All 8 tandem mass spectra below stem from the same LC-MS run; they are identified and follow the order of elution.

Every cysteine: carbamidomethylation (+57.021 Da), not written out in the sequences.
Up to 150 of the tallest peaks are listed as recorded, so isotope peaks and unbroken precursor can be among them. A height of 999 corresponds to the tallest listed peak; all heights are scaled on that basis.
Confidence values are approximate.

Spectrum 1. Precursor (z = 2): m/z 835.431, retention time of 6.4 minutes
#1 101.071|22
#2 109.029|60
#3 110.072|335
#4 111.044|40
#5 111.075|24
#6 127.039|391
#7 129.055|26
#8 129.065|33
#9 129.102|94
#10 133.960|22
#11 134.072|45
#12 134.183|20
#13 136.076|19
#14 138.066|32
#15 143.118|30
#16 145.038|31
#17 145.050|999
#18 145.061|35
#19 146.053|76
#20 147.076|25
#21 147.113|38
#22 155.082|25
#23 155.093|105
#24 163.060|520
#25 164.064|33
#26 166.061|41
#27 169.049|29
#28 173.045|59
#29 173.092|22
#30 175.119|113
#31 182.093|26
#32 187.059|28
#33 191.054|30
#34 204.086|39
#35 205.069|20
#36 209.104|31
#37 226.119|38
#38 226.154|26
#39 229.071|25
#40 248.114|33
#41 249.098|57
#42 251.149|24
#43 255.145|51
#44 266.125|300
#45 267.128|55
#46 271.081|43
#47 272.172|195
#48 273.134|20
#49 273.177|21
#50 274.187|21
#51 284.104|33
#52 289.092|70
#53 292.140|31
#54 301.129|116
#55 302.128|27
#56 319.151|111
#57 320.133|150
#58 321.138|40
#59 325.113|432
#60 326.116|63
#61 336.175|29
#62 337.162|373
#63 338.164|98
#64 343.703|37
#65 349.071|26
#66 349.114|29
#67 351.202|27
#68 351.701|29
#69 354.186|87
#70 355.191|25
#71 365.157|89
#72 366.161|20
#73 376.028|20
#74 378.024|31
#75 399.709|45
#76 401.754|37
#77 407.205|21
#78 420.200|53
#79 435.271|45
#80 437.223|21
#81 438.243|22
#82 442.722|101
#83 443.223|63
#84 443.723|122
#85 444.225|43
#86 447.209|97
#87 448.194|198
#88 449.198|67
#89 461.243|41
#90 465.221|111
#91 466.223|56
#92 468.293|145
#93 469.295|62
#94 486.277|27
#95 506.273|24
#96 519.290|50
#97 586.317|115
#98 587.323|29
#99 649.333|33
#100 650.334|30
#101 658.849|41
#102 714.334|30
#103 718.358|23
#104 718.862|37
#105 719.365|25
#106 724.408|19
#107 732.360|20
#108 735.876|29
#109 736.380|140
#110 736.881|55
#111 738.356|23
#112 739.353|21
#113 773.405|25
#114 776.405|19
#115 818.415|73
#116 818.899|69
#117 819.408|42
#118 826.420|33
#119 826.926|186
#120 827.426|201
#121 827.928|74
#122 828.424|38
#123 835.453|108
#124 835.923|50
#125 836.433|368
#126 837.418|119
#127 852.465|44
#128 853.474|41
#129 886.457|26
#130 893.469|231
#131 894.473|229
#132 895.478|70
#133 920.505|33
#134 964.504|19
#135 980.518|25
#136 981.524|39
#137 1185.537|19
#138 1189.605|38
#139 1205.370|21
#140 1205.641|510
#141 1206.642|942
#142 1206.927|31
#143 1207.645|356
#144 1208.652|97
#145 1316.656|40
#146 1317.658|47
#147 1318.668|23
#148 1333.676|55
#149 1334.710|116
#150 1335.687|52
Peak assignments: 175.119 y1 +R, 272.172 y2 +P, 468.293 y4 +PV, 724.408 y6 +QQ, 852.465 y7 +Q, 980.518 y8 +Q, 1205.641 y10 +PQ, 1333.676 y11 +Q, 735.876 y12(2+) +H, 337.162 b3 +QAH, 465.221 b4 +Q, 255.145 y2-NH3, 1316.656 y11-NH3, 658.849 y11-NH3(2+), 182.093 b2-H2O, 319.151 b3-H2O, 320.133 b3-NH3, 447.209 b4-H2O, 448.194 b4-NH3, 1185.537 b10-NH3, 101.071 a1, 437.223 a4, 826.420 parent-H2O(2+), 826.926 parent-NH3(2+), 738.356 int(PQQQQQ), 110.072 imm. H, 111.075 imm. H M+1, 273.177 y2 M+1, 321.138 b3-NH3 M+1, 338.164 b3 M+1, 449.198 b4-NH3 M+1, 466.223 b4 M+1, 469.295 y4 M+1, 739.353 int(PQQQQQ) M+1, 827.426 parent-NH3(2+) M+1, 827.928 parent-NH3(2+) M+2, 828.424 parent-NH3(2+) M+3, 853.474 y7 M+1, 1317.658 y11-NH3 M+1, 1318.668 y11-NH3 M+2
Proposed peptides: {"QAHQPQQQQQPVPR": "confident, 99%"}

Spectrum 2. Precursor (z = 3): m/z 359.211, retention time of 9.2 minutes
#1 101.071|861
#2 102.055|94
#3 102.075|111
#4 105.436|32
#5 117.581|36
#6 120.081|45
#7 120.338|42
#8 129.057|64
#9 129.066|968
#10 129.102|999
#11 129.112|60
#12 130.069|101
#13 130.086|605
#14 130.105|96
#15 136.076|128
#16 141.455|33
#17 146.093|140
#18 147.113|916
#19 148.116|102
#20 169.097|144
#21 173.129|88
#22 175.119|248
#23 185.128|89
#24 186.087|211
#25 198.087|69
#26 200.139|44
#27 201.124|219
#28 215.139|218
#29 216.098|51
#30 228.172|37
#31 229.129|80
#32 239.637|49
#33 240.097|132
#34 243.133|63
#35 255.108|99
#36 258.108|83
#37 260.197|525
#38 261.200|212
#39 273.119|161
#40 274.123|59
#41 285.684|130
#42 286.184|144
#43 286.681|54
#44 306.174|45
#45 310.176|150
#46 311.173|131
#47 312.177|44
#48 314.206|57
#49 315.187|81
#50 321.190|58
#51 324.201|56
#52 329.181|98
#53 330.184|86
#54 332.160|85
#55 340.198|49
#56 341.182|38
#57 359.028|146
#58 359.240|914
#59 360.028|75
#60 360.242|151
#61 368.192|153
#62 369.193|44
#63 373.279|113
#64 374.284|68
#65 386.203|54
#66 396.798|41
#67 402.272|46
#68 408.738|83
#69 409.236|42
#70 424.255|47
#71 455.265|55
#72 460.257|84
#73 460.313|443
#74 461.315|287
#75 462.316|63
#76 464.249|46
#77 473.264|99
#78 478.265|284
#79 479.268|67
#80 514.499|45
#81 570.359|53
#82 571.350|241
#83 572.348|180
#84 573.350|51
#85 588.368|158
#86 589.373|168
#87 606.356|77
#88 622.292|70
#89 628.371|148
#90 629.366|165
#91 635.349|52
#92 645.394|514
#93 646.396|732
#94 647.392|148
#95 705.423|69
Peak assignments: 147.113 y1 +K, 310.176 y2 +Y, 478.265 y4 +PA, 239.637 y4(2+), 606.356 y5 +K, 705.423 y6 +V, 243.133 b2 +LE, 129.102 y1-H2O, 130.086 y1-NH3, 460.257 y4-H2O, 408.738 y7-NH3(2+), 215.139 a2, 332.160 int(PAY), 101.071 imm. Q, 102.055 imm. E, 136.076 imm. Y, 102.075 imm. Q M+1, 148.116 y1 M+1, 409.236 y7-NH3(2+) M+1, 479.268 y4 M+1
Proposed peptides: {"LEQVKPAYK": "confident, 99%"}
Another precursor seems to contribute: AGQSLLK, 2+, precursor 358.72. Ions: 129.066 b2, 260.197 y2, 373.279 y3, 460.313 y4, 588.368 y5, 645.394 y6

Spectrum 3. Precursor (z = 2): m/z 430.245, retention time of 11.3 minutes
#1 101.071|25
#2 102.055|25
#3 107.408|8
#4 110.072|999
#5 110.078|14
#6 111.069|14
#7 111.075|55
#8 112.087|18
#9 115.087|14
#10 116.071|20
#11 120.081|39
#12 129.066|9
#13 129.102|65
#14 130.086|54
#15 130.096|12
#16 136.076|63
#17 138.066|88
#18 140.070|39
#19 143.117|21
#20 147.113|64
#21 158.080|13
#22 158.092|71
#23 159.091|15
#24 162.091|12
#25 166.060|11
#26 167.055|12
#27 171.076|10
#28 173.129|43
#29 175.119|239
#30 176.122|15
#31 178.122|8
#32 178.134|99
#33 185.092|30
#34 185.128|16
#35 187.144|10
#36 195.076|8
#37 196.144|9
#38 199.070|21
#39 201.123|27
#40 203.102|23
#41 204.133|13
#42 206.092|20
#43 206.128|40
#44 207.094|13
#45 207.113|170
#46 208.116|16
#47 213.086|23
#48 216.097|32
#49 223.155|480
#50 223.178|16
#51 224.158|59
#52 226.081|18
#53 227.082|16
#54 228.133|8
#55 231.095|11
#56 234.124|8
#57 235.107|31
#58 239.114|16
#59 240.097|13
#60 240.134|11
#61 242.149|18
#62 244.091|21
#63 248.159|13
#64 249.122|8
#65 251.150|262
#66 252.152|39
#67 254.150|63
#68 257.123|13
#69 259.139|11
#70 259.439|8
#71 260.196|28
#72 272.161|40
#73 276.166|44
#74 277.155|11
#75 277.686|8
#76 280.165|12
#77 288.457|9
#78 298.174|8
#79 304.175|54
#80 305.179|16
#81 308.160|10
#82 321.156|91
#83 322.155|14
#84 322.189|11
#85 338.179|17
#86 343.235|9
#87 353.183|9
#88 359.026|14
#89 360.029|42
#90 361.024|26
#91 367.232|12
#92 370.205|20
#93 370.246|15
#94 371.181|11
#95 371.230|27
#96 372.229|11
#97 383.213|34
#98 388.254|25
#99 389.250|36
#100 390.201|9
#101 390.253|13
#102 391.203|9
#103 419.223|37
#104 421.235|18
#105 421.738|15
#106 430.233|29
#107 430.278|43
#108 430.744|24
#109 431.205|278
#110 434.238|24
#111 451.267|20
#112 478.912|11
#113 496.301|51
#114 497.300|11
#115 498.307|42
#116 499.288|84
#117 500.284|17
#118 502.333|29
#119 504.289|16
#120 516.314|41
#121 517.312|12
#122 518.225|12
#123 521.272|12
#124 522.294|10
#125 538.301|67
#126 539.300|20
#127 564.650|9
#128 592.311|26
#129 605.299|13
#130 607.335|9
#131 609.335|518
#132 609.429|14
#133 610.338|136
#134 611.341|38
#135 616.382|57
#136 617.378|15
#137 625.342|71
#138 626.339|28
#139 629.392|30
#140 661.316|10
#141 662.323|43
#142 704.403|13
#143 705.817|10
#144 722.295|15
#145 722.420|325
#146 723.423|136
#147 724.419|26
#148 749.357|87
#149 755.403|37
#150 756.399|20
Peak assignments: 175.119 y1 +R, 338.179 y2 +Y, 451.267 y3 +L, 538.301 y4 +S, 609.335 y5 +A, 722.420 y6 +L, 251.150 b2 +HL, 322.189 b3 +A, 158.092 y1-NH3, 321.156 y2-NH3, 434.238 y3-NH3, 521.272 y4-NH3, 592.311 y5-NH3, 704.403 y6-H2O, 304.175 b3-H2O, 504.289 b5-H2O, 223.155 a2, 421.235 parent-H2O(2+), 173.129 int(SL-CO), 185.128 int(LA), 201.123 int(SL), 254.150 int(LAS-H2O), 272.161 int(LAS), 277.155 int(LY), 110.072 imm. H, 112.087 imm. R-NH3, 136.076 imm. Y, 111.075 imm. H M+1, 176.122 y1 M+1, 224.158 a2 M+1, 252.152 b2 M+1, 305.179 b3-H2O M+1, 421.738 parent-H2O(2+) M+1, 539.300 y4 M+1, 610.338 y5 M+1, 611.341 y5 M+2, 723.423 y6 M+1
Proposed peptides: {"HLASLYR": "confident, 99%"}

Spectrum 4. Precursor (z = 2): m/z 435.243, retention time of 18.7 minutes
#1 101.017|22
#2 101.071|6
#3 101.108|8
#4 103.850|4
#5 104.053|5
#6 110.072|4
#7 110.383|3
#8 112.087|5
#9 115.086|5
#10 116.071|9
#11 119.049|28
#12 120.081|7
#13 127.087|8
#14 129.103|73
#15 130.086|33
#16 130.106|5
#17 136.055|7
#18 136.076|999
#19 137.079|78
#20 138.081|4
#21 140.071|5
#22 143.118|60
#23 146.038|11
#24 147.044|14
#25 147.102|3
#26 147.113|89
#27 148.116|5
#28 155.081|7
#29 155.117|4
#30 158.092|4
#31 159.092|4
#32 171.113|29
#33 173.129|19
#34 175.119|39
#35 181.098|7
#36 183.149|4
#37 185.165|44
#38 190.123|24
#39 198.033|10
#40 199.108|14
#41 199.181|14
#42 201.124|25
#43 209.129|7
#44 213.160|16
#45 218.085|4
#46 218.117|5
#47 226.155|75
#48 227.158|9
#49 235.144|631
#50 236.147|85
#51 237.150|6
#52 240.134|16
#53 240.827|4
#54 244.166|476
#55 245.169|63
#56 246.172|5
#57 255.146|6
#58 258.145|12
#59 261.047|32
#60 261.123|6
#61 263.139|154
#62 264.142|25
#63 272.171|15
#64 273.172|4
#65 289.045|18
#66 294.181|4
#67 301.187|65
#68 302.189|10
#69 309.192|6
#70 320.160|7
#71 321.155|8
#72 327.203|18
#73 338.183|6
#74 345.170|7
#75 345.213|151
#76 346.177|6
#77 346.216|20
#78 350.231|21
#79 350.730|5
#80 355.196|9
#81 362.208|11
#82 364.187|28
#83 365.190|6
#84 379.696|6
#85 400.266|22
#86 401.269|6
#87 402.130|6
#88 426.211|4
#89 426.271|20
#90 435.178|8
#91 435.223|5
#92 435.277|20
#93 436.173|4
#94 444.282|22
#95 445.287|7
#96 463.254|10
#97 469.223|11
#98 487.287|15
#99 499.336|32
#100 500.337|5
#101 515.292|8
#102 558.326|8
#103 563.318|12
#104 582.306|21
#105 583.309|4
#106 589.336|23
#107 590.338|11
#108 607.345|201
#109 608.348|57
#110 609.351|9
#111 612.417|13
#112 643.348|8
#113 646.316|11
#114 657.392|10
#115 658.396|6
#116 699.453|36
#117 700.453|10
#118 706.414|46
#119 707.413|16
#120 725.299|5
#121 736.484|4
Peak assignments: 147.113 y1 +K, 244.166 y2 +P, 345.213 y3 +T, 444.282 y4 +V, 607.345 y5 +Y, 706.414 y6 +V, 263.139 b2 +YV, 129.103 y1-H2O, 130.086 y1-NH3, 226.155 y2-H2O, 327.203 y3-H2O, 426.271 y4-H2O, 589.336 y5-H2O, 235.144 a2, 171.113 int(TP-CO), 173.129 int(VT-CO), 181.098 int(TP-H2O), 199.108 int(TP), 201.124 int(VT), 346.177 int(YVT-H2O), 362.208 int(VYV), 364.187 int(YVT), 463.254 int(VYVT), 101.108 imm. K, 136.076 imm. Y, 130.106 y1-H2O M+1, 137.079 imm. Y M+1, 138.081 imm. Y M+2, 148.116 y1 M+1, 227.158 y2-H2O M+1, 236.147 a2 M+1, 237.150 a2 M+2, 245.169 y2 M+1, 246.172 y2 M+2, 264.142 b2 M+1, 346.216 y3 M+1, 365.190 int(YVT) M+1, 445.287 y4 M+1, 590.338 y5-H2O M+1, 608.348 y5 M+1, 609.351 y5 M+2, 707.413 y6 M+1
Proposed peptides: {"YVYVTPK": "confident, 99%"}

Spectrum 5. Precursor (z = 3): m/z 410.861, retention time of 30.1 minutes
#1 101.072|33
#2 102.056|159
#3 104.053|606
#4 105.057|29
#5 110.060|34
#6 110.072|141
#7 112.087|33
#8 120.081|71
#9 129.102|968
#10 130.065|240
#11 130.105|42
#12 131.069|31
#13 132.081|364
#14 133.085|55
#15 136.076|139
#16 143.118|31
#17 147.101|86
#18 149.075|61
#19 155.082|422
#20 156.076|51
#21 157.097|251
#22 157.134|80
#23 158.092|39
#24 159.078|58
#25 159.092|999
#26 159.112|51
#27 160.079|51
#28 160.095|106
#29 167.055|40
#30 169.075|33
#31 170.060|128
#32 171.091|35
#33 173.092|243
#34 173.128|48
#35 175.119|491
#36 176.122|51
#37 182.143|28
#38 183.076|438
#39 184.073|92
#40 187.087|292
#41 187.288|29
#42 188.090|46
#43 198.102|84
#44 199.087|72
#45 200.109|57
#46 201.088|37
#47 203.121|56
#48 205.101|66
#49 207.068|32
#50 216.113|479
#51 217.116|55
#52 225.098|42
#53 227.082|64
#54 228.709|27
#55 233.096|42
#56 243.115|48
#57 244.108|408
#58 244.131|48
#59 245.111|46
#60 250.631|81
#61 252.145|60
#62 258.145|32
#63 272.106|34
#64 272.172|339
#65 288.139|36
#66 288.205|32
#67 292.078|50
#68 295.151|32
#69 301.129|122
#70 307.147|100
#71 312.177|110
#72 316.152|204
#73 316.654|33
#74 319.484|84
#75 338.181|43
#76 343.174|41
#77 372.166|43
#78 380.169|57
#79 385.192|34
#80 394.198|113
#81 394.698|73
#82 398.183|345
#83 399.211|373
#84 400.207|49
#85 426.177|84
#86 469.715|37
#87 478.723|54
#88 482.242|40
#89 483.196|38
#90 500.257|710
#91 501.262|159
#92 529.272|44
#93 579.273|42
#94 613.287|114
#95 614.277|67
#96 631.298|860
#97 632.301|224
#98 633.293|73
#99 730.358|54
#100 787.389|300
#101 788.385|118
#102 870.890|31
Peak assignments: 175.119 y1 +R, 312.177 y2 +H, 399.211 y3 +S, 200.109 y3(2+), 500.257 y4 +T, 250.631 y4(2+), 631.298 y5 +M, 316.152 y5(2+), 730.358 y6 +V, 787.389 y7 +G, 394.198 y7(2+), 201.088 b2 +EA, 158.092 y1-NH3, 295.151 y2-NH3, 482.242 y4-H2O, 613.287 y5-H2O, 614.277 y5-NH3, 307.147 y5-H2O(2+), 385.192 y7-H2O(2+), 478.723 y8-NH3(2+), 183.076 b2-H2O, 426.177 b4-H2O, 483.196 b5-H2O, 102.056 a1, 173.092 a2, 129.102 int(GV-CO), 157.097 int(GV), 205.101 int(MT-CO), 216.113 int(GW-CO), 225.098 int(SH), 233.096 int(MT), 244.108 int(GW), 288.139 int(GVM), 301.129 int(GWG), 343.174 int(WGV), 372.166 int(AGWG), 104.053 imm. M, 110.072 imm. H, 112.087 imm. R-NH3, 159.092 imm. W, 105.057 imm. M M+1, 130.105 int(GV-CO) M+1, 160.095 imm. W M+1, 176.122 y1 M+1, 217.116 int(GW-CO) M+1, 245.111 int(GW) M+1, 316.654 y5(2+) M+1, 394.698 y7(2+) M+1, 501.262 y4 M+1, 632.301 y5 M+1, 788.385 y7 M+1
Proposed peptides: {"EAGWGVMTSHR": "confident, 99%"}

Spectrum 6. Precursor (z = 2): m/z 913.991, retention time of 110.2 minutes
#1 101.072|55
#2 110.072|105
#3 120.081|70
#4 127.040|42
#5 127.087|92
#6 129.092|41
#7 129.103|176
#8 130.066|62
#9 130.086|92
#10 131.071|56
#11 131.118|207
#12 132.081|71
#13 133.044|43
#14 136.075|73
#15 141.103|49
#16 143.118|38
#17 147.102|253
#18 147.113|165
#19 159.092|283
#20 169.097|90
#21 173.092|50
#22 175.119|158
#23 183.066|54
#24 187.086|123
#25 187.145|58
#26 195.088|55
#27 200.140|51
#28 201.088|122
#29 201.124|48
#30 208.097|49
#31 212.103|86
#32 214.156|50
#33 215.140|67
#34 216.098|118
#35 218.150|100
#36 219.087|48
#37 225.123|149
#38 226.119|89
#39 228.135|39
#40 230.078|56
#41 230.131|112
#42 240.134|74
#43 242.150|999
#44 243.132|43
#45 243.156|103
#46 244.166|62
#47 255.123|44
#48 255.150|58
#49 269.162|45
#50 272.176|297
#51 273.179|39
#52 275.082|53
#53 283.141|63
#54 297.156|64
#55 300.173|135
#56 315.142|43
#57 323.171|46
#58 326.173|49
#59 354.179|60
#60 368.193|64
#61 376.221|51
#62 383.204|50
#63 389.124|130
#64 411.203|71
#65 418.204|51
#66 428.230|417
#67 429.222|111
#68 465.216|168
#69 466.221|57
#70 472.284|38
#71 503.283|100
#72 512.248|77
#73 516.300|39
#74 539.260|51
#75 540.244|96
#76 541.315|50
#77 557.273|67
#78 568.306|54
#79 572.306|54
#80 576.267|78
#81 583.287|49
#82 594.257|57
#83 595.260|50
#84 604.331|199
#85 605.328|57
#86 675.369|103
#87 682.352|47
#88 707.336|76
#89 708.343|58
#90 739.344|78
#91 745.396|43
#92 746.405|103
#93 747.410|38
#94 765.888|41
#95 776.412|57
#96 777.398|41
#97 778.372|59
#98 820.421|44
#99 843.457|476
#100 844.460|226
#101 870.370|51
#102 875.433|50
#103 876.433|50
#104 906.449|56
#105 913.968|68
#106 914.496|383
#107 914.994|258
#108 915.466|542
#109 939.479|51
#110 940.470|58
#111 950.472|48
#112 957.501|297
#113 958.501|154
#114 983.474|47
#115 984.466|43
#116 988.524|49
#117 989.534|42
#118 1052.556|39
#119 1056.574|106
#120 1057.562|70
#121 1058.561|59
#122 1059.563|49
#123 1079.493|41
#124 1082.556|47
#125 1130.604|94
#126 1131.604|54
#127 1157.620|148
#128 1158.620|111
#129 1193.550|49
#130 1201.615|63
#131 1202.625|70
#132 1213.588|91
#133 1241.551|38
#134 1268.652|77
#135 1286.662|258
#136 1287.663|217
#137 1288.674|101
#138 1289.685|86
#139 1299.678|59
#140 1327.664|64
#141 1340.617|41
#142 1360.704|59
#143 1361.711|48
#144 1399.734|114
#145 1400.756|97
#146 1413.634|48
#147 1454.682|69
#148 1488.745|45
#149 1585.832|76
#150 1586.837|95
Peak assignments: 147.113 y1 +K, 503.283 y5, 604.331 y6 +T, 675.369 y7 +A, 746.405 y8 +A, 843.457 y9 +P, 957.501 y10 +N, 1056.574 y11 +V, 1157.620 y12 +T, 1286.662 y13 +E, 1399.734 y14 +I, 1585.832 y15 +W, 242.150 b2 +IQ, 428.230 b3 +W, 541.315 b4 +I, 129.103 y1-H2O, 130.086 y1-NH3, 940.470 y10-NH3, 1268.652 y13-H2O, 225.123 b2-NH3, 411.203 b3-NH3, 214.156 a2, 141.103 int(PA-CO), 169.097 int(PA), 173.092 int(AT), 201.124 int(TV), 212.103 int(NP), 215.140 int(IE-CO), 228.135 int(GAV), 240.134 int(PAA), 243.132 int(IE), 272.176 int(WI-CO), 283.141 int(NPA), 300.173 int(WI), 354.179 int(NPAA), 557.273 int(QWIE), 101.072 imm. Q, 159.092 imm. W, 243.156 b2 M+1, 273.179 int(WI-CO) M+1, 747.410 y8 M+1, 844.460 y9 M+1, 958.501 y10 M+1, 1158.620 y12 M+1, 1287.663 y13 M+1, 1288.674 y13 M+2, 1289.685 y13 M+3, 1586.837 y15 M+1
Proposed peptides: {"IQWIETVNPAATGAVEK": "confident, 99%"}

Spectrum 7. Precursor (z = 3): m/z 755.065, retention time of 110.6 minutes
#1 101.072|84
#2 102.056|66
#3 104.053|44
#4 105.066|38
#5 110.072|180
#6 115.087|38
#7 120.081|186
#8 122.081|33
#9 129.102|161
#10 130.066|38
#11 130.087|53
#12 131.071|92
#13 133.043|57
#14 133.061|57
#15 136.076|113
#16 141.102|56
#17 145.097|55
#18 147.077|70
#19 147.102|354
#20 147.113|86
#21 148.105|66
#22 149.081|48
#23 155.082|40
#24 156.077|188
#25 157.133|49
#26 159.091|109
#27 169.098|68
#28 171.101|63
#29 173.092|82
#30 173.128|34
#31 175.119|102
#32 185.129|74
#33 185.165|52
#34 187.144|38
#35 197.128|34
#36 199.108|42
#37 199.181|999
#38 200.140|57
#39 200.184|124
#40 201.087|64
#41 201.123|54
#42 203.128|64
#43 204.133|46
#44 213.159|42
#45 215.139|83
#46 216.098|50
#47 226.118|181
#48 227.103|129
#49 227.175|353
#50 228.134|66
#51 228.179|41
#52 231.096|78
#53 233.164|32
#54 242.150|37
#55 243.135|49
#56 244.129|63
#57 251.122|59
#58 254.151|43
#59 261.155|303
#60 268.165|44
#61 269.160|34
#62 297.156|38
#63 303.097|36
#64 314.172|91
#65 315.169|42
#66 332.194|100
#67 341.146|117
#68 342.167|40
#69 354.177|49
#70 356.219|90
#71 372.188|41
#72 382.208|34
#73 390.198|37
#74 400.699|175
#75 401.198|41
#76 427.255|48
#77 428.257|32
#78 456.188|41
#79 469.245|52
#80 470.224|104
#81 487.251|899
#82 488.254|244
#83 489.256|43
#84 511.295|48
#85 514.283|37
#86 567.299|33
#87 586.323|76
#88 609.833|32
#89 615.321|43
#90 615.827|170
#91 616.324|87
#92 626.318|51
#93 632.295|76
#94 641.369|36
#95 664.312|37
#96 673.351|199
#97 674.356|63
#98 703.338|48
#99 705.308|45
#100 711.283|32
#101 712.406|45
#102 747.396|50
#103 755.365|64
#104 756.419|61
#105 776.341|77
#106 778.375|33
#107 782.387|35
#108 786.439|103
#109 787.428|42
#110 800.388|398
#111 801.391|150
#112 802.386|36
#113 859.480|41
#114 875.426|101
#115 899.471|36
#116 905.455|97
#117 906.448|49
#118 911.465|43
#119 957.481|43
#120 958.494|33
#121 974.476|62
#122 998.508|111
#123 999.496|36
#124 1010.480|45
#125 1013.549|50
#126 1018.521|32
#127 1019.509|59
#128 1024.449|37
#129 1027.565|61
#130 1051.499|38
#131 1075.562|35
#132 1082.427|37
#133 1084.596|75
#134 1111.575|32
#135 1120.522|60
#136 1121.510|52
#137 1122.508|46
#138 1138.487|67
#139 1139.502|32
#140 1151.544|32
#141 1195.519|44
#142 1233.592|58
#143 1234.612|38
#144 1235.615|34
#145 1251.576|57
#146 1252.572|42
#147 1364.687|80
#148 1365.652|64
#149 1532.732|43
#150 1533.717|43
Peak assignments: 147.113 y1 +K, 261.155 y2 +N, 390.198 y3 +E, 487.251 y4 +P, 244.129 y4(2+), 586.323 y5 +V, 673.351 y6 +S, 786.439 y7 +I, 227.175 b2 +LI, 356.219 b3 +E, 427.255 b4 +A, 1151.544 b10, 129.102 y1-H2O, 130.087 y1-NH3, 372.188 y3-H2O, 469.245 y4-H2O, 470.224 y4-NH3, 1233.592 b11-NH3, 199.181 a2, 314.172 int(IEA), 341.146 int(PEN), 102.056 imm. E, 110.072 imm. H, 133.043 imm. C(cam), 200.184 a2 M+1, 228.179 b2 M+1, 488.254 y4 M+1, 489.256 y4 M+2, 674.356 y6 M+1
Proposed peptides: {"LIEALCAEHNVNLISVPENK": "confident, 99%"}

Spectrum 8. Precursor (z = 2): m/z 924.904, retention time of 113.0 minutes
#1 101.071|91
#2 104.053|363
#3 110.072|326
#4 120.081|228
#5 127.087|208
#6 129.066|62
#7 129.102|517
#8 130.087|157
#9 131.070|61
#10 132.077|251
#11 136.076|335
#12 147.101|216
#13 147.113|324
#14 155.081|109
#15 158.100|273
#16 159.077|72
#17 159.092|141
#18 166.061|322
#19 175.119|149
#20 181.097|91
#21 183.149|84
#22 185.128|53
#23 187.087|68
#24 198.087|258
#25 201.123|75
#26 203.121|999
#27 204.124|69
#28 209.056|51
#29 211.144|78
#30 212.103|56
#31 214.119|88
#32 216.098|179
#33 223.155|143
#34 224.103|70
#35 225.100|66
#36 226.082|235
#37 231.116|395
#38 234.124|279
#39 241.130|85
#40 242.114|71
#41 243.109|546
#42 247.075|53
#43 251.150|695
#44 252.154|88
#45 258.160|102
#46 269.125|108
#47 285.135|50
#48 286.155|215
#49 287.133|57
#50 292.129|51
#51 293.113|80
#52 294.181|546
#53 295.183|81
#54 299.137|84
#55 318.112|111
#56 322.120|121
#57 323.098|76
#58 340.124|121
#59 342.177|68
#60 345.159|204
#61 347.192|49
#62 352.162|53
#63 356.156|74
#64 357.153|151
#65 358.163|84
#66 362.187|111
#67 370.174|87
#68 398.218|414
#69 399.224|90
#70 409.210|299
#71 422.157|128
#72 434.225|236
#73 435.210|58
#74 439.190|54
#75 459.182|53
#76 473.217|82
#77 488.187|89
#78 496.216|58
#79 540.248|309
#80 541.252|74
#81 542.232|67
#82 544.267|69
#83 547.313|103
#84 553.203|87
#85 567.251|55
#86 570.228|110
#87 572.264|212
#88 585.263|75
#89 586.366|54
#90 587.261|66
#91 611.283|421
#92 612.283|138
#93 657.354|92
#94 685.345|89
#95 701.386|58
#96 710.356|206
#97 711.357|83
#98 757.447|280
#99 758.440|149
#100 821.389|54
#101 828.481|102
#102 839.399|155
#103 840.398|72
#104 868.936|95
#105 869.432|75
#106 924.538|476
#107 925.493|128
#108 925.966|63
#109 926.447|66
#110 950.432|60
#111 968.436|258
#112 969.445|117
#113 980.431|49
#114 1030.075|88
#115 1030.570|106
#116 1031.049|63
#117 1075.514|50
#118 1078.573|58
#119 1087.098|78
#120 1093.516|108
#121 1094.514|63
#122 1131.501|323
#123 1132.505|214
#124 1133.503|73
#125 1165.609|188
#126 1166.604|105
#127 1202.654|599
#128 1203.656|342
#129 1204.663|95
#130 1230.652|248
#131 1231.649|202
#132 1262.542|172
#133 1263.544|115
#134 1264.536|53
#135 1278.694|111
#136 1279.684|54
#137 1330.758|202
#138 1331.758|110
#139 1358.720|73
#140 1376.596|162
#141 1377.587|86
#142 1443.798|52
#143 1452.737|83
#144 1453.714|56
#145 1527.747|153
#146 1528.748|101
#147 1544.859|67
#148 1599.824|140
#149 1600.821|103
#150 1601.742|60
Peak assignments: 147.113 y1 +K, 294.181 y2 +F, 409.210 y3 +D, 540.248 y4 +M, 611.283 y5 +A, 710.356 y6 +V, 839.399 y7 +E, 968.436 y8 +E, 1131.501 y9 +Y, 1262.542 y10 +M, 1376.596 y11 +N, 231.116 b2 +MV, 345.159 b3 +N, 473.217 b4 +Q, 587.261 b5 +N, 129.102 y1-H2O, 130.087 y1-NH3, 821.389 y7-H2O, 950.432 y8-H2O, 570.228 b5-NH3, 203.121 a2, 318.112 int(AMD), 342.177 int(VNQ), 357.153 int(NQN), 358.163 int(EEV), 422.157 int(YEE), 101.071 imm. Q, 104.053 imm. M, 120.081 imm. F, 136.076 imm. Y, 204.124 a2 M+1, 295.183 y2 M+1, 541.252 y4 M+1, 612.283 y5 M+1, 711.357 y6 M+1, 840.398 y7 M+1, 969.445 y8 M+1, 1132.505 y9 M+1, 1133.503 y9 M+2, 1263.544 y10 M+1, 1264.536 y10 M+2
Proposed peptides: {"MVNQNMYEEVAMDFK": "confident, 99%"}

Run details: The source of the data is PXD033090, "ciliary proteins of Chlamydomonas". Sample source (organism): Chlamydomonas reinhardtii. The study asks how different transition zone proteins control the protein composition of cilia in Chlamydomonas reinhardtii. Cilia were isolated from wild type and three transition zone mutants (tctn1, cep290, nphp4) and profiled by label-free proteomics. Cilia isolated by pH shock deciliation and sucrose gradient; RIPA lysis, acetone precipitation, reduction/alkylation, trypsin digestion in SDC; nano-LC C18 (EASY-nLC1200) on Q Exactive HF-X, DDA top 20 HCD; label-free quantification. The sample: strain: 21gr (CC-1690, mt+); genotype: wild type; material: cilia. Protease for the digest: trypsin. Fragmentation mode: HCD.